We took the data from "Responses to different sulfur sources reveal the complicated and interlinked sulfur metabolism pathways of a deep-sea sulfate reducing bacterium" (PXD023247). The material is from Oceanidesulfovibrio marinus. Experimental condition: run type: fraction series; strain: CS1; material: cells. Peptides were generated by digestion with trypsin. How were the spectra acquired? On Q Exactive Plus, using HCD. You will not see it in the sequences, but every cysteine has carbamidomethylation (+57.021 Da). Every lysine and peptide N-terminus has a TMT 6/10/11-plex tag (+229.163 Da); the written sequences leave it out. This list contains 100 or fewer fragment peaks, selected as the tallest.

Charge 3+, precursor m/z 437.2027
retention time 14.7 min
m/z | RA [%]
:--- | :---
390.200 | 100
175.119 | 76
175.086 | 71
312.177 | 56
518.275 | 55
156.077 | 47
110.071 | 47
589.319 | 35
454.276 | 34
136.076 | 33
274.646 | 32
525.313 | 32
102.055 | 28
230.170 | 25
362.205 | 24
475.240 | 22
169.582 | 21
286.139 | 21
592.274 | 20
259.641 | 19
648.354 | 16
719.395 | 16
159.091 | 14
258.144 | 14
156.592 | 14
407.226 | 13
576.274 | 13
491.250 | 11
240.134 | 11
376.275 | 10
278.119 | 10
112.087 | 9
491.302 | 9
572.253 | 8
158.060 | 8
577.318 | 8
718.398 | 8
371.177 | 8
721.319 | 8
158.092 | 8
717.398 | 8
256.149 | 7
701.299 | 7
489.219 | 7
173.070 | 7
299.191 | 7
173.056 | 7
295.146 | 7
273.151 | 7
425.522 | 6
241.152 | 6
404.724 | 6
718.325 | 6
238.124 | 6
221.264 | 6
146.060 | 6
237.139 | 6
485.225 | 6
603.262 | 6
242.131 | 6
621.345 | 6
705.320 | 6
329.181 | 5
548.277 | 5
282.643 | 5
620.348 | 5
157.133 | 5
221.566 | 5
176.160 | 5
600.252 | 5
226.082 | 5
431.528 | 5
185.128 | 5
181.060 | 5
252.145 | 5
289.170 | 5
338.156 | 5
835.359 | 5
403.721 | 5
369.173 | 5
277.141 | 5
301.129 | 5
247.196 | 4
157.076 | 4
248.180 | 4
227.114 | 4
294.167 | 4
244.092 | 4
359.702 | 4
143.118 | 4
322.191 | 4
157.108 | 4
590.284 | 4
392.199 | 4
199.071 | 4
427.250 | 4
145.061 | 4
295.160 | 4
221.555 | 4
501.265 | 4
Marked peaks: y1 at 175.12, y2 at 312.18, y2^2 at 156.59, y3 at 475.24, y3^2 at 238.12, y4^2 at 295.15, y5 at 718.33, b1 at 390.20, b2 at 592.27, b3 at 721.32, b4 at 835.36, y1-H2O at 157.11, y1-NH3 at 158.09, y2-H2O at 294.17, y4-NH3 at 572.25, y5-NH3 at 701.30, a1 at 362.21, precursor-NH3^3 at 431.53, imm E at 102.06, imm H at 110.07, imm R-NH3 at 112.09, imm Y at 136.08, imm W at 159.09, tag ion at 230.17
Peptide: CW(+15.99)ENYHR (90%)
Modified residues: oxidation on W2; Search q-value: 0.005; Protein match: Adenylyl-sulfate reductase subunit alpha (DQK91_00230, A0A6P1ZPA3); Protein's organism: Oceanidesulfovibrio marinus; Observed mass: 1308.586 Da; Residues whose order the peaks leave open: none